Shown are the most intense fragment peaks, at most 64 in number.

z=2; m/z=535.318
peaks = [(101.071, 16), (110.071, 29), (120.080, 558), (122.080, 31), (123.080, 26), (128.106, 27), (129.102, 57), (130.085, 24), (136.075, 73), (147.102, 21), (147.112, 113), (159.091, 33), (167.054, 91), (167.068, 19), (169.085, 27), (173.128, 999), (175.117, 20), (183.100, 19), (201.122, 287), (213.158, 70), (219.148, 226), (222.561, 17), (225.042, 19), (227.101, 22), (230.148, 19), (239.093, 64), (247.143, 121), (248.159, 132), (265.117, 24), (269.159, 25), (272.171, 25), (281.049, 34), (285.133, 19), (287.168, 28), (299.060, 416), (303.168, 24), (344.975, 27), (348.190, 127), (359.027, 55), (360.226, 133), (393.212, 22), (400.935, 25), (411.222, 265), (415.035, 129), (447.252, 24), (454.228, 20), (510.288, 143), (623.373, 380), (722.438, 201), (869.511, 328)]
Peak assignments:
- 147.112: y1
- 248.159: y2
- 411.222: y3
- 510.288: y4
- 623.373: y5
- 722.438: y6
- 869.511: y7
- 201.122: b2
- 348.190: b3
- 129.102: y1-H2O
- 130.085: y1-NH3
- 230.148: y2-H2O
- 393.212: y3-H2O
- 173.128: a2
- 213.158: internal VL
- 219.148: internal FV-CO
- 247.143: internal FV
- 265.117: internal YT
- 360.226: internal LFV
- 120.080: imm F
- 136.075: imm Y
Proposed peptides:
  SLFVLVYTK (prob. 99%)
Bonds covered: 7 of 8; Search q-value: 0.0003; Species: Vibrio cholerae; Order not shown by the fragments: S1-L2

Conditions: The sample under study is from Vibrio cholerae O1 biovar El Tor str. N16961. Recorded for this sample: material: cell lysate immunoprecipitate; genotype: wild type with empty vector control; treatment: anti-FLAG pull-down; medium: LB; time: mid-log phase. Protein digestion was performed with trypsin. Fragmentation by HCD; spectra measured on Q Exactive Plus.